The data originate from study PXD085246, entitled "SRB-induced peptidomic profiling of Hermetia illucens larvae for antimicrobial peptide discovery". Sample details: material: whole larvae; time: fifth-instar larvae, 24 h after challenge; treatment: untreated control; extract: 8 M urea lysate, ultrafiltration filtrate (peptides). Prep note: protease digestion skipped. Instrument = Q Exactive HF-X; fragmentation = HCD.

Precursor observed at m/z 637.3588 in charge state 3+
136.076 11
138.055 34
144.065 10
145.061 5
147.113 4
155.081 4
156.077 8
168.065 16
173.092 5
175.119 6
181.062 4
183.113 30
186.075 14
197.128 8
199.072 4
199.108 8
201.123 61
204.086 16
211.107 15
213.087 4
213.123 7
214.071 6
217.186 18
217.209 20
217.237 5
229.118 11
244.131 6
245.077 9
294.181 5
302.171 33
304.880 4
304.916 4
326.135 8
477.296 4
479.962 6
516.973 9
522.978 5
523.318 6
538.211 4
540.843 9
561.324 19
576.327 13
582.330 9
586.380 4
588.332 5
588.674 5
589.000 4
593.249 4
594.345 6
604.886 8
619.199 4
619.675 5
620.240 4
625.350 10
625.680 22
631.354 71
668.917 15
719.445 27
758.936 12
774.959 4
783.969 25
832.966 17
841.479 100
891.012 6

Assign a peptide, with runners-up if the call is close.
EVDETQKKKRAFRKF
Conf.: 99%

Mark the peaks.
y13 2+ = 841.479; precursor-H2O 3+ = 631.354; a2 = 201.123; y11 2+ = 719.445; y12 2+ = 783.969; y13 3+ = 561.324; y13-NH3 2+ = 832.966; b2-H2O = 211.107; y10 2+ = 668.917; b2 = 229.118; y8 2+ = 540.843; int. DE = 245.077; y9 2+ = 604.886; b3-H2O = 326.135; y14 2+ = 891.012; y14 3+ = 594.345; y12 3+ = 522.978; y2 = 294.181; y12-H2O 2+ = 774.959